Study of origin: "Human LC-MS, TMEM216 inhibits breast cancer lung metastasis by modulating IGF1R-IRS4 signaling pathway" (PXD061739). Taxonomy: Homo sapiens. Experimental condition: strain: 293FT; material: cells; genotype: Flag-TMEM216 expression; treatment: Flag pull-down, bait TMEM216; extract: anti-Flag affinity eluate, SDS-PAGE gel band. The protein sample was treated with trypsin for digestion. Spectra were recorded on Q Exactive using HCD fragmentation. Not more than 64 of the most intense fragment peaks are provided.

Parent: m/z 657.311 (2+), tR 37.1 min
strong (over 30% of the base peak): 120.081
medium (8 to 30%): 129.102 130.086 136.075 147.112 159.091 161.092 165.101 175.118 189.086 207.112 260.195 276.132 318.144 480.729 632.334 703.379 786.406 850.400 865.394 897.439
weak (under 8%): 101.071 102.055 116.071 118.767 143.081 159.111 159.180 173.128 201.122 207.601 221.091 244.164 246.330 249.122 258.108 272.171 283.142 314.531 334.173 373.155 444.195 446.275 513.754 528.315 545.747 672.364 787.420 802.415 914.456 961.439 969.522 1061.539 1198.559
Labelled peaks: y1 +K 147.112; y2 +L 260.195; y3 +W 446.275; y5 +GE 632.334; y6 +A 703.379; y7 +M[Oxidation] 850.400; b2 +TS 189.086; y1-18 129.102; y1-17 130.086; y7-64 786.406; y8-17 961.439; y8-18^2+ 480.729; y9-64 1061.539; b3-18 318.144; a2 161.092; internal-AGE 258.108; internal-FQ 276.132; immonium Q 101.071; immonium E 102.055; immonium F 120.081; immonium W 159.091
Candidate: TSFQM[Oxidation]AGEWLK [99%]
Molecular formula: C59H88N14O18S; Calculated mass: 1312.6122 Da; Explained intensity: 61%; Bonds covered: 7 of 10; Source protein: Exportin-5 (XPO5, Q9HAV4); Observed mass: 1312.607 Da